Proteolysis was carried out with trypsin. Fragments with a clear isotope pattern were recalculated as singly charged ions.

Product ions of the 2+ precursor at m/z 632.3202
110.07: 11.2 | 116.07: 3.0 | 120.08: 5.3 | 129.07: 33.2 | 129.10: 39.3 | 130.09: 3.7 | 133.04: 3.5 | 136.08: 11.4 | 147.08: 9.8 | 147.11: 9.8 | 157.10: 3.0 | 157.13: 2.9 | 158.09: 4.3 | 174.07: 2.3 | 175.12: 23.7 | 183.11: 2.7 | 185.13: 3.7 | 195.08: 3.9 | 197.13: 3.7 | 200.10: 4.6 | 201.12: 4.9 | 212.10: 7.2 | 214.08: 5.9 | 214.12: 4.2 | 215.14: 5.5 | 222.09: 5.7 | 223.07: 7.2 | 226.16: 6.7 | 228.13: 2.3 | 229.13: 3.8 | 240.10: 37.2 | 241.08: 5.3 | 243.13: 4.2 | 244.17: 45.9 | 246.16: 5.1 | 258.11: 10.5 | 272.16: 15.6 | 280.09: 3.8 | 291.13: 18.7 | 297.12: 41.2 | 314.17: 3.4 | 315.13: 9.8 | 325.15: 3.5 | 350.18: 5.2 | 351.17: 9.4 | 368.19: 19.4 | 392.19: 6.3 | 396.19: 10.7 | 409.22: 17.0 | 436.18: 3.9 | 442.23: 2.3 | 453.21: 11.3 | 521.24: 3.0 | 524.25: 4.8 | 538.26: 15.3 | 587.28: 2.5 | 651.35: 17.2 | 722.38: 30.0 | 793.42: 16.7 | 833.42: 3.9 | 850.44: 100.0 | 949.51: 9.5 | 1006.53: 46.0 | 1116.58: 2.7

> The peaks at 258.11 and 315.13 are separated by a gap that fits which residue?
It works out to 57.02, which fits glycine (G) (residue mass 57.02).

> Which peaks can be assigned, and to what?
m/z 129.07: int GA
m/z 129.10: int GV-CO
m/z 136.08: imm Y
m/z 157.10: int GV
m/z 157.13: int AI-CO
m/z 158.09: y1-NH3
m/z 175.12: y1
m/z 185.13: int AI
m/z 200.10: int GAA
m/z 214.12: int GVG
m/z 215.14: int IE-CO
m/z 228.13: int VGA
m/z 229.13: y2-NH3
m/z 240.10: b2-H2O
m/z 241.08: b2-NH3
m/z 243.13: int IE
m/z 246.16: y2
m/z 258.11: b2
m/z 297.12: b3-H2O
m/z 314.17: int AIE
m/z 315.13: b3
m/z 392.19: y3-NH3
m/z 396.19: b4-H2O
m/z 409.22: y3
m/z 453.21: b5-H2O
m/z 521.24: y4-NH3
m/z 524.25: b6-H2O
m/z 538.26: y4
m/z 651.35: y5
m/z 722.38: y6
m/z 793.42: y7
m/z 833.42: y8-NH3
m/z 850.44: y8
m/z 949.51: y9
m/z 1006.53: y10
m/z 1116.58: y11-H2O

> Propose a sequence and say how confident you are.
  EQGVGAAIEYAR [0.99]